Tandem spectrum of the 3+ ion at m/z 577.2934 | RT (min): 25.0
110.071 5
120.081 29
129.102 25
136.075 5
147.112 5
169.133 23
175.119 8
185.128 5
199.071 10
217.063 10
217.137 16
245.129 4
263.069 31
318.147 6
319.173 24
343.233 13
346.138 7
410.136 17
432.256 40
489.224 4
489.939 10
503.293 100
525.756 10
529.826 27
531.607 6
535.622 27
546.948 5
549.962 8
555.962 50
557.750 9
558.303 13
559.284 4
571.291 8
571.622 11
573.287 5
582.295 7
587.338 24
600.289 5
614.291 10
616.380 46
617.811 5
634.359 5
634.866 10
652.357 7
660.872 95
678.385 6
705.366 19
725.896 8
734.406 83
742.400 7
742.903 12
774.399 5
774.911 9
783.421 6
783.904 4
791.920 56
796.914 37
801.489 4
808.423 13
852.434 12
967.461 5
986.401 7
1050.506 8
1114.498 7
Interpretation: M[Oxidation]DFFDRTGKIAIGSR (0.99)
Formula: C75H120N22O23S; Mass error: -1.9 ppm; Cleavages seen: 12 of 14; From protein: Transcriptional regulator, MarR family with acetyltransferase activity (Amuc_0834, B2UQD2); Residues: 1-15
Peak annotations:
y1: 175.119
y3: 319.173
y4: 432.256
y5: 503.293
y6: 616.380
y8: 801.489
y10(2+): 529.826
y11(2+): 587.338
y12(2+): 660.872
y13(2+): 734.406
y13(3+): 489.939
y14(2+): 791.920
b2: 263.069
b3: 410.136
b8: 986.401
b9: 1114.498
b9(2+): 557.750
b10(2+): 614.291
y12-NH3(2+): 652.357
y13-NH3(2+): 725.896
b2-CH4SO: 199.071
b3-CH4SO: 346.138
b9-CH4SO: 1050.506
precursor-CH4SO(3+): 555.962
precursor-H2O(3+): 571.291
precursor-NH3(3+): 571.622
internal-IA: 185.128
immonium F: 120.081

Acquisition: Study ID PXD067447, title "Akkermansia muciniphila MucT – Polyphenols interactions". Source species: Akkermansia muciniphila ATCC BAA-835. Recorded for this sample: strain: MucT (ATCC BAA-835); material: cells; medium: basal medium; treatment: vehicle control; time: 21 h. Protein cleavage by trypsin. Fragmentation: HCD; instrument: Orbitrap Exploris 480.